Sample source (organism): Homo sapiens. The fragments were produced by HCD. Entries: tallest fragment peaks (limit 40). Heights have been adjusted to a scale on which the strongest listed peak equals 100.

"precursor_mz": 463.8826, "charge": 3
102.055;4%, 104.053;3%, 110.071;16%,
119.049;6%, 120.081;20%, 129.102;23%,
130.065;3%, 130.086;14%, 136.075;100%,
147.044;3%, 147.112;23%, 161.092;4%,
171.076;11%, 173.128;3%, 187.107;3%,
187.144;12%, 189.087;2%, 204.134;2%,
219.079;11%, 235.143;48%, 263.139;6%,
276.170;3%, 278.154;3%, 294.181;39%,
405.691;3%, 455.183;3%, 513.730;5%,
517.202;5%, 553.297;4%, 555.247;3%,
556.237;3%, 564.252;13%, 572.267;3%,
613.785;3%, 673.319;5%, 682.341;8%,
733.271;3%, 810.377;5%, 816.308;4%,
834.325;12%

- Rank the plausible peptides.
  * YVTSEHTYDFK	firm, 99%

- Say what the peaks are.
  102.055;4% imm(E), 104.053;3% ?, 110.071;16% imm(H),
119.049;6% ?, 120.081;20% imm(F), 129.102;23% y1-18,
130.065;3% ?, 130.086;14% y1-17, 136.075;100% imm(Y),
147.044;3% ?, 147.112;23% y1, 161.092;4% internal TS-28,
171.076;11% internal TS-18, 173.128;3% ?, 187.107;3% ?,
187.144;12% ?, 189.087;2% internal TS, 204.134;2% ?,
219.079;11% ?, 235.143;48% a2, 263.139;6% b2,
276.170;3% y2-18, 278.154;3% ?, 294.181;39% y2,
405.691;3% y6^2, 455.183;3% ?, 513.730;5% y8^2,
517.202;5% internal HTYD, 553.297;4% ?, 555.247;3% y4-17,
556.237;3% ?, 564.252;13% y9^2, 572.267;3% y4,
613.785;3% y10^2, 673.319;5% y5, 682.341;8% ?,
733.271;3% ?, 810.377;5% y6, 816.308;4% ?,
834.325;12% ?

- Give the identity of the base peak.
  Ion: imm(Y). m/z: 136.075. Corresponds to the immonium ion of tyrosine.

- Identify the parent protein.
  Ribonucleoside-diphosphate reductase large subunit (RRM1, P23921), residues 454 to 464.

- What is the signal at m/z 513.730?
  The signal at m/z 513.730 is annotated y8^2: the last 8 residues (SEHTYDFK), charge 2+.

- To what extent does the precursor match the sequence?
  The error is +0.8 ppm, given a calculated m/z of 463.8822.